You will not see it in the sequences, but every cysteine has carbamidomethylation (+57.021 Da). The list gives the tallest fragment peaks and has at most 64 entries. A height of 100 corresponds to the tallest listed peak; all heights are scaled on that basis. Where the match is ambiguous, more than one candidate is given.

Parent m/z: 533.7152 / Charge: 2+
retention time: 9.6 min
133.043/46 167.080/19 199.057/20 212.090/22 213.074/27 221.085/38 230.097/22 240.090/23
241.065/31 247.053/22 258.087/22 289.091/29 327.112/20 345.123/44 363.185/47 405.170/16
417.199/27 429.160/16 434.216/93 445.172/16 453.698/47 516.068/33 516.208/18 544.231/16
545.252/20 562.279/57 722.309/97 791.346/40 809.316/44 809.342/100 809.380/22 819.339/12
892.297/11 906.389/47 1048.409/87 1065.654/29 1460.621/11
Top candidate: CPSCQAGMR (confidence 99%)
Elemental formula: C39H67N15O14S3 | Monoisotopic mass: 1065.4154 Da | Mass error: +0.4 ppm | Cleavages seen: 7 of 8 | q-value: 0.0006
Ion assignments:
133.043: a1
230.097: a2
258.087: b2
327.112: b3-H2O
345.123: b3
363.185: y3
405.170: y7^2
417.199: y4-NH3
434.216: y4
453.698: y8^2
545.252: y5-NH3
562.279: y5
722.309: y6
809.342: y7
892.297: b8
906.389: y8

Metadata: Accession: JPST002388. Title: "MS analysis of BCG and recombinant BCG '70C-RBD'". Sauton medium cultures; culture filtrate and cell lysate separated by SDS-PAGE; 40 and 60 kDa bands excised, reduced, alkylated, in-gel trypsin digestion; nanoLC on TripleTOF 5600+ in data-dependent mode. The sample was digested using trypsin. Data acquired on TripleTOF 5600.